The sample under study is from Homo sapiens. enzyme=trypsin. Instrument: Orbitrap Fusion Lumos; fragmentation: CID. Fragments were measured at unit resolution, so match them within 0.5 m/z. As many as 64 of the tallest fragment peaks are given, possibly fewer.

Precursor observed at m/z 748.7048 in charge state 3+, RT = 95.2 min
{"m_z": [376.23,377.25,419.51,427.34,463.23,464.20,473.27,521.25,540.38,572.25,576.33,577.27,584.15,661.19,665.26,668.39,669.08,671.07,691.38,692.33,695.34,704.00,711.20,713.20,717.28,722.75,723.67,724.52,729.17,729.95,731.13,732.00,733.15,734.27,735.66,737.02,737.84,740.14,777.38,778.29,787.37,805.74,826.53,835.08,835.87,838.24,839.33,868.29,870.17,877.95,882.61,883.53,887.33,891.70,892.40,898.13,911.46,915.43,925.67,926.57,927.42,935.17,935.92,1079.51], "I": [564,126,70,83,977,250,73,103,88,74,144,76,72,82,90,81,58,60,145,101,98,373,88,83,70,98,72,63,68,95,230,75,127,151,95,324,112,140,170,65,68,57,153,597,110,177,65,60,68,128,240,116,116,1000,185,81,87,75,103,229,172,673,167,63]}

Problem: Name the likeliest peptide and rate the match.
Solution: QTIDNSQGAYQEAFDISK[+229.1629] 99%

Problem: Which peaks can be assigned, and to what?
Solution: 376.23 [y1], 377.25 [y1 isotope], 463.23 [y2], 464.20 [y2 isotope], 572.25 [b5], 576.33 [y3], 665.26 [y9++], 668.39 [b12++], 691.38 [y4], 704.00 [b13++], 777.38 [b14++], 787.37 [b7], 835.08 [b15++], 891.70 [b16++], 892.40 [y6-NH3], 915.43 [b9], 935.17 [b17++]

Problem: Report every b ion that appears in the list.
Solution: b5, b7, b9, b12, b13, b14, b15, b16 and b17.